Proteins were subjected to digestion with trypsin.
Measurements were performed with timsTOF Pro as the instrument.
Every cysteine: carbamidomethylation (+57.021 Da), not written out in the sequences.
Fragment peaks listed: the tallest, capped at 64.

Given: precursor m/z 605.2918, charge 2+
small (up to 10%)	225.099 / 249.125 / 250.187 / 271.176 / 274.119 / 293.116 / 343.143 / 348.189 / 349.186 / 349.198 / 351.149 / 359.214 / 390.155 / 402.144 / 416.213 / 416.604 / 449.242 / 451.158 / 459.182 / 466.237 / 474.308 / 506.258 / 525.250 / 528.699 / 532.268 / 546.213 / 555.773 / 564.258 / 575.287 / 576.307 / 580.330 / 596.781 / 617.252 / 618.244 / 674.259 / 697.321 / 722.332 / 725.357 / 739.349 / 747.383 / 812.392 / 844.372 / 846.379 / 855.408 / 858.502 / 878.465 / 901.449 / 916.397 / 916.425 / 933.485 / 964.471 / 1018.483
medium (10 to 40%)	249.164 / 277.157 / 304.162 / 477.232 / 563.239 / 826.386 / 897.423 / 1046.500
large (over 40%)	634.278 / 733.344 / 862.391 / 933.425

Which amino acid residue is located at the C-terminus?
R, that is, arginine.

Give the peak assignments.
249.164  a2+
277.157  b2+
304.162  y2+
348.189  b3+
449.242  a4+
459.182  y4-NH3+
477.232  b4+
546.213  y5-NH3+
563.239  y5+
576.307  b5+
596.781  p-NH3++
617.252  y6-NH3+
634.278  y6+
733.344  y7+
844.372  y8-H2O+
862.391  y8+
916.397  y9-NH3+
933.425  y9+
1046.500  y10+

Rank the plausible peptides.
YLAEVASGDER - 99%

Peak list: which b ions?
b2, b3, b4 and b5.

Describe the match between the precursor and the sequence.
By calculation the m/z is 605.2909, which means an error of +1.4 ppm.

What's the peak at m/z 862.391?
The ion y8+ gives the peak at m/z 862.391; it corresponds to the last 8 residues (EVASGDER), charge 1+.